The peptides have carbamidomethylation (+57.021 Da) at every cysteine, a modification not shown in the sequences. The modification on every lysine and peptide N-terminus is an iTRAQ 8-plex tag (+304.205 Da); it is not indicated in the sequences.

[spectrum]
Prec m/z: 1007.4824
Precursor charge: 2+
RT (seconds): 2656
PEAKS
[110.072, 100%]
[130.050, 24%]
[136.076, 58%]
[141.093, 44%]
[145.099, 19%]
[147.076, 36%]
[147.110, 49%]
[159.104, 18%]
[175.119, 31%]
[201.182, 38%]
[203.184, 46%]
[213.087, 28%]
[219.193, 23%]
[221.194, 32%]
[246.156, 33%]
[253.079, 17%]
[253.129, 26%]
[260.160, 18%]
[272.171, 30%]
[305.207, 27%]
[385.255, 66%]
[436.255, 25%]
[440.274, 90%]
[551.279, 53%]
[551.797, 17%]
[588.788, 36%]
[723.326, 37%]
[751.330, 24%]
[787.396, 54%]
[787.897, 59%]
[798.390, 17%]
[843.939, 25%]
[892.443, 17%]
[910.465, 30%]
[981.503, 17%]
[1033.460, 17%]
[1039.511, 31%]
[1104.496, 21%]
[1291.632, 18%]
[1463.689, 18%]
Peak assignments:
immonium Y: 136.076
y1: 175.119
y2: 272.171
y3: 385.255
b1: 436.255
b2: 551.279
b4: 723.326
y8-H2O: 892.443
y8: 910.465
y9: 981.503
b6: 1033.460
b7: 1104.496
y11: 1291.632
y13: 1463.689
Best hit: MDGDFYAPSPEDIPR
Posterior probability: 0.99
Mods: only the fixed ones | Chemical formula: C82[13C]7H132N21[15N]O29S | Precursor mass error: +2.3 ppm | Cleavages seen: 8 of 14 | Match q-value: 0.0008 | Protein match: Putative titin (C7M84_010818, A0A3R7M266) | Protein's organism: Penaeus vannamei | Precursor neutral mass: 2012.950 Da | Stretches of unproven order: G3-D4, F5-Y6, P8-D12

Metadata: organism=Penaeus vannamei. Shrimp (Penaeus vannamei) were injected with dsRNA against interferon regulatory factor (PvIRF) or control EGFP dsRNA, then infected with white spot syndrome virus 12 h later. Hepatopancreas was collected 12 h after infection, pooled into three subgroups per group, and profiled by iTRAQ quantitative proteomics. Experimental condition: material: hepatopancreas; treatment: white spot syndrome virus infection; time: 12 h post infection. Protease: trypsin. Instrument | Q Exactive HF.